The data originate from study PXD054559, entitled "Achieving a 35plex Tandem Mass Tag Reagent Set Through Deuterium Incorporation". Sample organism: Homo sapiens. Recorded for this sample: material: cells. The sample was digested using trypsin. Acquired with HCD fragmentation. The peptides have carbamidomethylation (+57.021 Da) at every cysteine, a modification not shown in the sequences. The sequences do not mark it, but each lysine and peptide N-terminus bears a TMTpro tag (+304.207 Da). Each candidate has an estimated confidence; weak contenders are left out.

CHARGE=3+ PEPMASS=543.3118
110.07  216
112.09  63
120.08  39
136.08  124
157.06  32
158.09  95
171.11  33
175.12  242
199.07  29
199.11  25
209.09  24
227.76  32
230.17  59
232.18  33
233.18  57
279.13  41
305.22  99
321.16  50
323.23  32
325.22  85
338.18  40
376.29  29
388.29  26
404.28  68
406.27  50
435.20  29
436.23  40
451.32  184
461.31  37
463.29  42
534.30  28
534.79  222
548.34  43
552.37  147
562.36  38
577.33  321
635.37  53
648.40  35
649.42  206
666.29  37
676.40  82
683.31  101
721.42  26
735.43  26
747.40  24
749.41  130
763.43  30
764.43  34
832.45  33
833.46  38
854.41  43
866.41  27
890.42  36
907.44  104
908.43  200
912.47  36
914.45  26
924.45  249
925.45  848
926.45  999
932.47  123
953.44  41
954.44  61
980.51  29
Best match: TGNVSSEPTK
Match confidence: confident
Modified residues: only the fixed ones
Formula: C57[13C]14H120N14[15N]4O24
Calculated monoisotopic mass: 1626.9074 Da
Precursor mass error: +3.8 ppm
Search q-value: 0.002
Protein: HMG box transcription factor BBX (BBX, Q8WY36)
Location: 722-731
Species: Homo sapiens
Marked peaks: 451.32 (y1), 552.37 (y2), 649.42 (y3), 325.22 (y3++), 406.27 (b1), 463.29 (b2), 577.33 (b3), 676.40 (b4), 763.43 (b5), 832.45 (b6-H2O), 648.40 (a4), 305.22 (cleaved tag)